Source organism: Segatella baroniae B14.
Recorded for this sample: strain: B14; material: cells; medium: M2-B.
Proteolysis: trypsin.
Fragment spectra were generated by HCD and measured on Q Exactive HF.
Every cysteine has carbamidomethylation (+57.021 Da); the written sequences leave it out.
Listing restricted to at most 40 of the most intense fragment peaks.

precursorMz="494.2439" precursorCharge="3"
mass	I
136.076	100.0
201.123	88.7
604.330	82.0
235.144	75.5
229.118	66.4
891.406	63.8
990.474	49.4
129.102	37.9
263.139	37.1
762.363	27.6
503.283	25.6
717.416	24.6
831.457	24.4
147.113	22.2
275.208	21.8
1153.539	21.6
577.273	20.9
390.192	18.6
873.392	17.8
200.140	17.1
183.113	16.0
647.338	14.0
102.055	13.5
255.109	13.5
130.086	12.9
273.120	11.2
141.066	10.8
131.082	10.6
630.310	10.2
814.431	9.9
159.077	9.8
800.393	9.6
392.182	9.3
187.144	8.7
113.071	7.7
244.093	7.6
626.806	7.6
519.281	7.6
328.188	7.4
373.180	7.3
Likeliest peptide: VEVYVEDQEDKK
Certainty: very high
Mods: none | Mass error: +0.4 ppm | Matched intensity: 71% | Backbone bonds with an ion: 9 of 11 | Organism: Segatella baroniae | Measured neutral mass: 1479.710 Da
Peak labels: imm. E 102.055, y1-H2O 129.102, y1-NH3 130.086, imm. Y 136.076, y1 147.113, a2 201.123, b2 229.118, internal-VY-CO 235.144, internal-DQ 244.093, internal-VY 263.139, y2 275.208, b3 328.188, internal-EVY 392.182, y4 519.281, y9(2+) 577.273, y10(2+) 626.806, y5-NH3 630.310, y5 647.338, y6 762.363, y7-H2O 873.392, y7 891.406, y8 990.474, y9 1153.539